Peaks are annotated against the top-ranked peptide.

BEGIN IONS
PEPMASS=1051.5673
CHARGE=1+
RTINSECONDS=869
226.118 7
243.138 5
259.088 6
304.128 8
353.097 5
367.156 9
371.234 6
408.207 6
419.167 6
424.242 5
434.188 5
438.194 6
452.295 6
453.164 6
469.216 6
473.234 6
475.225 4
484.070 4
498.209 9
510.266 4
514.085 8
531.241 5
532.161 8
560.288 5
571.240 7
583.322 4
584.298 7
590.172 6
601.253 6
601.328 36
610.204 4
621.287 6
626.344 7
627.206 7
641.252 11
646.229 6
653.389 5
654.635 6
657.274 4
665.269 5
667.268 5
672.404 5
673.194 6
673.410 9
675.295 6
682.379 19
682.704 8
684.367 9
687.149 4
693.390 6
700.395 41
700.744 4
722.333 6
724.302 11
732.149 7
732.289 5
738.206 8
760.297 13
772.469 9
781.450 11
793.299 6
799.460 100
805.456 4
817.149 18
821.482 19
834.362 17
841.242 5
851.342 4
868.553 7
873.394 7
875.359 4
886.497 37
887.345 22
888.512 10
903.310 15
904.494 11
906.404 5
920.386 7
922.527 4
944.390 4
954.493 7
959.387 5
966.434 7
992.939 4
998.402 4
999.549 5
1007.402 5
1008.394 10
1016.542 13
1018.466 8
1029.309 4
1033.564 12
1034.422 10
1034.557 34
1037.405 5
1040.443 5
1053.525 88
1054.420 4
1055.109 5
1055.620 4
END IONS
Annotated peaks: 693.390 = y6, 821.482 = y7 +K, 922.527 = y8 +T, 473.234 = b4, 601.328 = b5 +K, 700.395 = b6 +V, 799.460 = b7 +V, 886.497 = b8 +S, 583.322 = b5-H2O, 584.298 = b5-NH3, 682.379 = b6-H2O, 781.450 = b7-H2O, 672.404 = a6, 1033.564 = parent-H2O, 1034.557 = parent-NH3, 371.234 = KNK internal
Candidate: ETKNKVVSF
Est. probability: 0.99
Calculated mass: 1050.5710 Da
Precursor mass error: -10.4 ppm
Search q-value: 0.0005
Protein: FIGNL1-interacting regulator of recombination and mitosis (FIRRM, Q9NSG2)
Protein positions: 737-745
Species: Homo sapiens
Residues whose order the peaks leave open: none

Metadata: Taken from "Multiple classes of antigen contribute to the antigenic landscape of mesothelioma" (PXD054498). The biological material was derived from Homo sapiens. The study maps the HLA class I immunopeptidome of mesothelioma to find candidate vaccine antigens such as cancer-testis antigens, endogenous retrovirus peptides and modified peptides. This deposit holds four pleural effusion cell samples, one per patient with epithelioid mesothelioma, each analysed once; there is no control group. Experimental condition: material: pleural effusion cells; clinical group: epithelioid malignant pleural mesothelioma; extract: HLA class I peptides (W6/32 immunoprecipitation). Proteolytic digestion was not part of the sample preparation. Instrument | Bruker Daltonics timsTOF series.